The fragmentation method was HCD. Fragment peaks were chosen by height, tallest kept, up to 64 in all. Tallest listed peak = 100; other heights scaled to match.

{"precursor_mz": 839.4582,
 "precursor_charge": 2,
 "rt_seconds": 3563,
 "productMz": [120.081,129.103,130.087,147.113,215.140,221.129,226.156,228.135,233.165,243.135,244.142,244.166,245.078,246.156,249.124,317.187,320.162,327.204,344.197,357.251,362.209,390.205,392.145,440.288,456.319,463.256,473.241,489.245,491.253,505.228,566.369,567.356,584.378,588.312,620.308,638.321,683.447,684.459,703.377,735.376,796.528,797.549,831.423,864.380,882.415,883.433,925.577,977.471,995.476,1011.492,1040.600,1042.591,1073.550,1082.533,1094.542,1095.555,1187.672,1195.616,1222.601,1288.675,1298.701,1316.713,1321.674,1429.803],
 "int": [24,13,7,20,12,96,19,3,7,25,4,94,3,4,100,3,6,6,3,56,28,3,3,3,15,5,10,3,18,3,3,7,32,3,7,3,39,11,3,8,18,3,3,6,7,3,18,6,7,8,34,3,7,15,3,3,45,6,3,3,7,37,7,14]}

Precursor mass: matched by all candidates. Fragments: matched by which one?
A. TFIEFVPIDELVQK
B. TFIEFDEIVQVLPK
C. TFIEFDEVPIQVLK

Result: B, TFIEFDEIVQVLPK. Counting the matched b and y ions gives 9 for A, 20 for B and 11 for C.

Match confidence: high, 99%
What each peak is: 147.113 -> y1, 244.166 -> y2, 357.251 -> y3, 456.319 -> y4, 584.378 -> y5, 683.447 -> y6, 796.528 -> y7, 925.577 -> y8, 1040.600 -> y9, 1187.672 -> y10, 1316.713 -> y11, 1429.803 -> y12, 249.124 -> b2, 362.209 -> b3, 491.253 -> b4, 638.321 -> b5, 995.476 -> b8, 1094.542 -> b9, 1222.601 -> b10, 1321.674 -> b11, 129.103 -> y1-H2O, 130.087 -> y1-NH3, 226.156 -> y2-H2O, 567.356 -> y5-NH3, 1298.701 -> y11-H2O, 344.197 -> b3-H2O, 473.241 -> b4-H2O, 620.308 -> b5-H2O, 864.380 -> b7-H2O, 977.471 -> b8-H2O, 221.129 -> a2, 463.256 -> a4, 215.140 -> internal IE-CO, 228.135 -> internal VQ, 243.135 -> internal IE, 245.078 -> internal DE, 327.204 -> internal VQV, 390.205 -> internal FIE, 392.145 -> internal EFD, 440.288 -> internal IVQV, 505.228 -> internal IEFD, 120.081 -> imm. F, 1095.555 -> b9+i